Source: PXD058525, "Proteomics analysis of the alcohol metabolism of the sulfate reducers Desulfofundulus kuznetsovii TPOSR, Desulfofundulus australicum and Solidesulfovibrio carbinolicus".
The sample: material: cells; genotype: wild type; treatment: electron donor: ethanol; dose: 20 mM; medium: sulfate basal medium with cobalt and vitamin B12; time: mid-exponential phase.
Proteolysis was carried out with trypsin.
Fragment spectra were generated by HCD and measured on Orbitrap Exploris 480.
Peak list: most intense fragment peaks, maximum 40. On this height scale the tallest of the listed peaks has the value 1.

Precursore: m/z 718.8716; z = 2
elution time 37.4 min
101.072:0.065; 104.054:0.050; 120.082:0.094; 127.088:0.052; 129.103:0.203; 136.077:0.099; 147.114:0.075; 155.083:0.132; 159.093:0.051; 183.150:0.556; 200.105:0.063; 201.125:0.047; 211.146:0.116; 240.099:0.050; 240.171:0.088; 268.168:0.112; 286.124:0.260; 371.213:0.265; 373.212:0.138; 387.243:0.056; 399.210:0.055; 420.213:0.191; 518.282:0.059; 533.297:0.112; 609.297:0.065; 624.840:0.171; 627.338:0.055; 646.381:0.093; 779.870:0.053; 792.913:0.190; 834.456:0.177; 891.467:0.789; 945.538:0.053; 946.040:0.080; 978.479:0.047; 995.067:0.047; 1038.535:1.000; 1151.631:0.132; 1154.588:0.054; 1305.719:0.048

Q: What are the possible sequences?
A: MGPIFGGMLLSGEK (confidence 99%)

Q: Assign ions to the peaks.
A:
ion	m/z
y10	1038.54
y9	891.47
int. PI-CO	183.15
a4	371.21
b3	286.12
y1-H2O	129.10
y4	420.21
y8	834.46
y12++	624.84
int. GP	155.08
y11	1151.63
int. PI	211.15
int. GPI	268.17
y5	533.30
F immonium	120.08
y6	646.38
y1	147.11
b4	399.21
int. GP-CO	127.09
M immonium	104.05
int. LS	201.13